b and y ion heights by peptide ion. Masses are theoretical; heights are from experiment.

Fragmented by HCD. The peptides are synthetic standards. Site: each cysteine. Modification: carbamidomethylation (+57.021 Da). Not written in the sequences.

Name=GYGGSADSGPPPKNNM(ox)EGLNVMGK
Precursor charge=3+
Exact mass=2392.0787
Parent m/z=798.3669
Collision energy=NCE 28
147.113 (rel. int. 49) = y(1)
204.134 (rel. int. 150) = y(2)
221.092 (rel. int. 336) = b(2)
278.114 (rel. int. 184) = b(3)
335.135 (rel. int. 88) = b(4)
335.175 (rel. int. 132) = y(3)
422.167 (rel. int. 81) = b(5)
608.231 (rel. int. 66) = b(7)
695.263 (rel. int. 63) = b(8)
718.392 (rel. int. 66) = y(7)
724.355 (rel. int. 180) = y(13)^2
772.882 (rel. int. 417) = y(14)^2
821.408 (rel. int. 980) = y(15)^2
847.434 (rel. int. 138) = y(8)
849.919 (rel. int. 450) = y(16)^2
893.435 (rel. int. 533) = y(17)^2
950.948 (rel. int. 555) = y(18)^2
986.467 (rel. int. 408) = y(19)^2
994.470 (rel. int. 100) = y(9)
1029.983 (rel. int. 188) = y(20)^2
1058.494 (rel. int. 231) = y(21)^2
1087.004 (rel. int. 999) = y(22)^2
END

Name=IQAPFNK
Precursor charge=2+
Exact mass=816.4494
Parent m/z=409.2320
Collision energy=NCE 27
147.113 (rel. int. 63) = y(1)
242.150 (rel. int. 545) = b(2)
253.142 (rel. int. 111) = y(4)^2
261.156 (rel. int. 263) = y(2)
288.661 (rel. int. 4) = y(5)^2
313.187 (rel. int. 110) = b(3)
352.690 (rel. int. 24) = y(6)^2
408.224 (rel. int. 120) = y(3)
410.240 (rel. int. 3) = b(4)
505.277 (rel. int. 602) = y(4)
557.308 (rel. int. 4) = b(5)
576.314 (rel. int. 999) = y(5)
704.373 (rel. int. 186) = y(6)
END

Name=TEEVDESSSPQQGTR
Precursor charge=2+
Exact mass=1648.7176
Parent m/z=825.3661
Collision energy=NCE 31
175.119 (rel. int. 97) = y(1)
231.098 (rel. int. 774) = b(2)
276.167 (rel. int. 36) = y(2)
333.188 (rel. int. 246) = y(3)
360.140 (rel. int. 999) = b(3)
459.209 (rel. int. 161) = b(4)
461.247 (rel. int. 151) = y(4)
574.235 (rel. int. 117) = b(5)
589.305 (rel. int. 56) = y(5)
686.358 (rel. int. 898) = y(6)
703.278 (rel. int. 76) = b(6)
773.390 (rel. int. 496) = y(7)
790.310 (rel. int. 32) = b(7)
860.422 (rel. int. 577) = y(8)
947.454 (rel. int. 820) = y(9)
964.374 (rel. int. 18) = b(9)
1076.497 (rel. int. 400) = y(10)
1191.524 (rel. int. 945) = y(11)
1290.592 (rel. int. 355) = y(12)
1419.635 (rel. int. 141) = y(13)
END

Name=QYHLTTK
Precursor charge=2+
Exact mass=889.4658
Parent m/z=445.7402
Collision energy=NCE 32
147.113 (rel. int. 999) = y(1)
248.160 (rel. int. 260) = y(2)
300.179 (rel. int. 270) = y(5)^2
349.208 (rel. int. 243) = y(3)
381.711 (rel. int. 467) = y(6)^2
462.292 (rel. int. 368) = y(4)
599.351 (rel. int. 261) = y(5)
762.414 (rel. int. 28) = y(6)
END